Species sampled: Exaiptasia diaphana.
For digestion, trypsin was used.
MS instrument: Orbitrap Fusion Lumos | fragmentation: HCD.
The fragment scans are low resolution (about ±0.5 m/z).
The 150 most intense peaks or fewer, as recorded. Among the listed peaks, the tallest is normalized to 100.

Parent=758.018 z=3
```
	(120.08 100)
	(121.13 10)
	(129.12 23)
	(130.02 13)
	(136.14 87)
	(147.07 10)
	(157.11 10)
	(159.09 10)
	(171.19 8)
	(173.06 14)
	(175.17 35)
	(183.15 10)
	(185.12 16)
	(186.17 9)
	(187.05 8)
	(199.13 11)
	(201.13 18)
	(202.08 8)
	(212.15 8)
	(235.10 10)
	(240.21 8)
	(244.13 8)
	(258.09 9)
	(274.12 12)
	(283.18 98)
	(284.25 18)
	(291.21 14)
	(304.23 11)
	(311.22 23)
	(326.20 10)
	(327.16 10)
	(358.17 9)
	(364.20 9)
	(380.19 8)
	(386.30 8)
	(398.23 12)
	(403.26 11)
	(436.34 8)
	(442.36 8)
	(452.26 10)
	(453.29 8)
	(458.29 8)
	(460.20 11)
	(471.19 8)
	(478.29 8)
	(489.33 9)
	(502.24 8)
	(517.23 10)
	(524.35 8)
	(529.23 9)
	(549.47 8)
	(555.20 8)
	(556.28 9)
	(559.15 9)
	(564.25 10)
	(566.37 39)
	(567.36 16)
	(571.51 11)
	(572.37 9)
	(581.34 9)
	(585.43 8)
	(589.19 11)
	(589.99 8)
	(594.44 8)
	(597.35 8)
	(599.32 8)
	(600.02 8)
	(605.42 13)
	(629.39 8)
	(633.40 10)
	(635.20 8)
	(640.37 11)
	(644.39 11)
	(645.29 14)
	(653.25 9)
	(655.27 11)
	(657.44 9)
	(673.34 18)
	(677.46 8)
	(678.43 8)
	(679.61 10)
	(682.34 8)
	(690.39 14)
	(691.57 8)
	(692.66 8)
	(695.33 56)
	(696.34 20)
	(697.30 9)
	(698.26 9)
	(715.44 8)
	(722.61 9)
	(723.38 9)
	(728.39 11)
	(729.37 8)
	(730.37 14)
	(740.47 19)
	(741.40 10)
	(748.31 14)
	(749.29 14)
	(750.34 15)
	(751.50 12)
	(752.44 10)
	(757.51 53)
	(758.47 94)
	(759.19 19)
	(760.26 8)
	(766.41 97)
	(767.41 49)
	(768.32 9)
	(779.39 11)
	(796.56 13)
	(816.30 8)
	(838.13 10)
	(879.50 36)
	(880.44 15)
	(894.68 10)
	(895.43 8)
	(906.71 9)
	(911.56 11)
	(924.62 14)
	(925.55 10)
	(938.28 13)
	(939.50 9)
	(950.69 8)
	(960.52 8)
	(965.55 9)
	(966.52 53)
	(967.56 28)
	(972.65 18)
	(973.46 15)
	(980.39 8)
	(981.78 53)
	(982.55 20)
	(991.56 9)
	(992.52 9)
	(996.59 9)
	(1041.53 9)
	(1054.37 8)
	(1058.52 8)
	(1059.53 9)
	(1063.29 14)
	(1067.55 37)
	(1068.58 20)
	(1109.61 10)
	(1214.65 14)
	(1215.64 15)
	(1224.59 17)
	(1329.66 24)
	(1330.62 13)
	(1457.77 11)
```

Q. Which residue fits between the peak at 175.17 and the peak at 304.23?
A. Observed difference: 129.06. Matching residue: glutamate (E). Residue mass: 129.04.

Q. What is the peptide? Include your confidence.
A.
  FYSSNSEKDFTSLAEYVER [0.99]

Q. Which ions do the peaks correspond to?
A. imm F at 120.08, imm Y at 136.14, y1-H2O at 157.11, y1 at 175.17, a2 at 283.18, y2 at 304.23, b2 at 311.22, b3-H2O at 380.19, b3 at 398.23, y3 at 403.26, y4 at 566.37, y4 isotope at 567.36, b5 at 599.32, y5 at 695.33, y5 isotope at 696.34, y6 at 766.41, y6 isotope at 767.41, y7 at 879.50, y7 isotope at 880.44, y15++ at 894.68, y8 at 966.52, y8 isotope at 967.56, y17++ at 981.78, b9 at 1058.52, y18++ at 1063.29, y9 at 1067.55, y9 isotope at 1068.58, y10 at 1214.65, y11 at 1329.66, y11 isotope at 1330.62, y12 at 1457.77

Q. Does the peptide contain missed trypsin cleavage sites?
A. Count: 1. Location: after K8.

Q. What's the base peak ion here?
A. The signal at m/z 120.08 is annotated imm F: the immonium ion of phenylalanine.

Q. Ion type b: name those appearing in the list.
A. b2, b3, b5 and b9.

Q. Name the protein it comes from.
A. Histidine kinase/HSP90-like ATPase domain-containing protein (A0A913XNS9), residues 556 to 574.